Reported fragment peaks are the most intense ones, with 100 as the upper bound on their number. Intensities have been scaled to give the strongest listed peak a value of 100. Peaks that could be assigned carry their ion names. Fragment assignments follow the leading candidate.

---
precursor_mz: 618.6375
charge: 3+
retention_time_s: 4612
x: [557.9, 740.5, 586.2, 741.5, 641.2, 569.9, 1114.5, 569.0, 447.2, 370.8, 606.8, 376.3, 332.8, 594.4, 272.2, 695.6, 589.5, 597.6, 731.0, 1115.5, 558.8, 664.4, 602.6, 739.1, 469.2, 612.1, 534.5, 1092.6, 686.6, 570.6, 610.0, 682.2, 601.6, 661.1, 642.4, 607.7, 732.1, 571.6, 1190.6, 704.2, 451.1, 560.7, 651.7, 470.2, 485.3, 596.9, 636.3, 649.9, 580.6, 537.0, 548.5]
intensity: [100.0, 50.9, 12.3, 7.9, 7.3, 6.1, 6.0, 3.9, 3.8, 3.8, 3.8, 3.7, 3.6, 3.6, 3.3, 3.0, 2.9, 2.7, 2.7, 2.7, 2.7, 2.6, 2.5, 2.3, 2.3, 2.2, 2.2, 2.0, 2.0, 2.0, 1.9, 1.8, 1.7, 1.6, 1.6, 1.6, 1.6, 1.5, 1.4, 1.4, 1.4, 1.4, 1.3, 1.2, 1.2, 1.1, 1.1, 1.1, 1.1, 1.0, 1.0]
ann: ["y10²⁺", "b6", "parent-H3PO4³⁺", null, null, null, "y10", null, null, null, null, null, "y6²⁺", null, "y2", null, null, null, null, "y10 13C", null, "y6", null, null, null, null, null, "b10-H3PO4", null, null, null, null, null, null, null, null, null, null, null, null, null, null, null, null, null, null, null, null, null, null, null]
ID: (tmt)-GEGPAVPGDT(ph)PPPTPR [probable]
Theoretical neutral mass: 1852.8923 Da; Precursor error: -0.9 ppm; Intensity explained: 64%; Cleavages seen: 3 of 15; Neutral mass: 1852.891 Da; Order not fixed by the main ion series: G1-V6, P7-T10, P11-T14, P15-R16

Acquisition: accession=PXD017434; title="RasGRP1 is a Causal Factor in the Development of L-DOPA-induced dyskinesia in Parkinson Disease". The sample analysed here came from Mus musculus. Sample conditions: material: striatum; treatment: L-DOPA; extract: phosphopeptide enrichment (Fe-NTA). Protease for the digest: trypsin. Which instrument and fragmentation? Orbitrap Fusion and CID. Fragments were measured at unit resolution, so match them within 0.5 m/z.